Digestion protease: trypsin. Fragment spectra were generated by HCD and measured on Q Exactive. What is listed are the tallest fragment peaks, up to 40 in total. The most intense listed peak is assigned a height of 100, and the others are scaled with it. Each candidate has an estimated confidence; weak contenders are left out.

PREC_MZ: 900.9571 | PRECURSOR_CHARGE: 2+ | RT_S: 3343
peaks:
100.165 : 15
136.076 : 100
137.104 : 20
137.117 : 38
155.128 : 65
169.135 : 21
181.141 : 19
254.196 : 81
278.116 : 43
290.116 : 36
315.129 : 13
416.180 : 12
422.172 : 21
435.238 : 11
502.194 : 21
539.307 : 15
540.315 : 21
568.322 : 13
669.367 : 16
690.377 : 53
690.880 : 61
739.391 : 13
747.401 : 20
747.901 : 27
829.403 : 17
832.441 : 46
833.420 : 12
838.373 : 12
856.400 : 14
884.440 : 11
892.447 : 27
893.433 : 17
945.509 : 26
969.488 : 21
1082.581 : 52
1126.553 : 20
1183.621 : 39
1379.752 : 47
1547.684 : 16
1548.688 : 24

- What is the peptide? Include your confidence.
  {"GSYNPVTHIYTAQDVK(+8.01)": 0.99}

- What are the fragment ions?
  136.076 (imm(Y)), 254.196 (y2), 155.128 (y1), 690.880 (y12++ iso1), 690.377 (y12++), 1082.581 (y9), 1379.752 (y12), 832.441 (y7), 278.116 (int. YN), 1183.621 (y10), 137.117 (y1-H2O), 290.116 (b3-H2O), 747.901 (y13++ iso1), 892.447 (parent-NH3++), 945.509 (y8), 969.488 (b9), 502.194 (b5-NH3), 422.172 (b4), 747.401 (y13++), 669.367 (y6), 856.400 (b8), 568.322 (y5), 315.129 (int. AQD), 416.180 (int. TAQD), 435.238 (int. PVTH)

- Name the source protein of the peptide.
  Beta-hexosaminidase subunit alpha (HEXA, P06865), residues 225 to 240.

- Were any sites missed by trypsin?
  Missed sites: 0.

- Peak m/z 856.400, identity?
  The signal at m/z 856.400 corresponds to b8, namely the first 8 residues (GSYNPVTH), charge 1+.